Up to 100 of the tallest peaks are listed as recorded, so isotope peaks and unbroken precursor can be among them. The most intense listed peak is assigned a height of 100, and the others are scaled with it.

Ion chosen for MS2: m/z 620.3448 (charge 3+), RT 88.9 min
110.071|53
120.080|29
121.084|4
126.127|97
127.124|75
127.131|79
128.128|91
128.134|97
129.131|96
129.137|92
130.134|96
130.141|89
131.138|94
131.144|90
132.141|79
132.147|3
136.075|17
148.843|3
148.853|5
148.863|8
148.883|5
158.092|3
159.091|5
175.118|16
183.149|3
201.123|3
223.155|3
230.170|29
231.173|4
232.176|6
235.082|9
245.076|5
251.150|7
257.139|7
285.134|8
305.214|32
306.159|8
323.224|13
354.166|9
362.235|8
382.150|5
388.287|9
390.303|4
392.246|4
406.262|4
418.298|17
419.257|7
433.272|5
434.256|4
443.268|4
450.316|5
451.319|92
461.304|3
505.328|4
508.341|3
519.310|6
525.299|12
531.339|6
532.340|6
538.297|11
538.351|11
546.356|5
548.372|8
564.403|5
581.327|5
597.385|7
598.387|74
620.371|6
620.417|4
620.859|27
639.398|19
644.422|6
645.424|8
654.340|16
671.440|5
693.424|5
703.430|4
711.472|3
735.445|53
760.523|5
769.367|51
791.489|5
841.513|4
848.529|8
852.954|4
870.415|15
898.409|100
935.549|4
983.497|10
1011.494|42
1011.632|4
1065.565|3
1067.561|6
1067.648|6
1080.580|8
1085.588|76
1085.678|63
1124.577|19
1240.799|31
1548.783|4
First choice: (tmtpro)-GYEDEILHFK(tmtpro)
Confidence: high, 99%
Modified residues: a TMTpro tag on the N-terminus and a TMTpro tag on K10; Precursor error: +0.2 ppm; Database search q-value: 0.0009; Protein: DNA repair protein RAD50 (Rad50, P70388); Residues: 1080-1089; Taxon: Mus musculus
Identified fragments:
110.071 imm(H)
120.080 imm(F)
121.084 imm(F) 13C
126.127 reporter
127.124 reporter
127.131 reporter
128.128 reporter
128.134 reporter
129.131 reporter
129.137 reporter
130.134 reporter
130.141 reporter
131.138 reporter
131.144 reporter
132.141 reporter
132.147 reporter
136.075 imm(Y)
223.155 internal LH-CO
245.076 internal ED
251.150 internal LH
257.139 internal HF-CO
285.134 internal HF
305.214 intact tag
362.235 b1
451.319 y1
525.299 b2
598.387 y2
654.340 b3
735.445 y3
769.367 b4
848.529 y4
870.415 a5
898.409 b5
983.497 a6
1011.494 b6
1124.577 b7

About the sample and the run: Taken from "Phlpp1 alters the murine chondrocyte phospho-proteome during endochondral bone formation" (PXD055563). organism=Mus musculus. Recorded for this sample: material: chondrocytes; extract: total protein (unenriched); fraction: 12. The proteins had been digested by trypsin. Note that the instrument was Orbitrap Fusion Lumos.